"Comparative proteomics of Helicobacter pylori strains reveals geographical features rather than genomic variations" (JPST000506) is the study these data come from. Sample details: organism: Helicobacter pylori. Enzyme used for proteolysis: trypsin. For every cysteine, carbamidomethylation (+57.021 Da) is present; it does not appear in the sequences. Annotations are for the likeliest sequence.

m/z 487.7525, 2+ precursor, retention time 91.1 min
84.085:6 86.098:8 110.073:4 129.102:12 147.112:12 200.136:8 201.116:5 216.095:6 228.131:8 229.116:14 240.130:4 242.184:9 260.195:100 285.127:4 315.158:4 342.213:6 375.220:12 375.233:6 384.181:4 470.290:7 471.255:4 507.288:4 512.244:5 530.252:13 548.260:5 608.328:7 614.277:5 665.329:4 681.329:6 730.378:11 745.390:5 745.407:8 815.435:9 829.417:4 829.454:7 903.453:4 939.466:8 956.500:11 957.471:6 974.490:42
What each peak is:
* 147.112 = y1 +K
* 507.288 = y4 +VNF
* 608.328 = y5 +T
* 745.407 = y6 +H
* 903.453 = y8 +SA
* 681.329 = b7
* 129.102 = y1-H2O
* 110.073 = imm. H
Best candidate: ASAHTVNFK, very likely
Modified residues: none; Molecular formula: C43H67N13O13; Monoisotopic mass: 973.4981 Da; Bond coverage: 6 of 8; Observed mass: 973.490 Da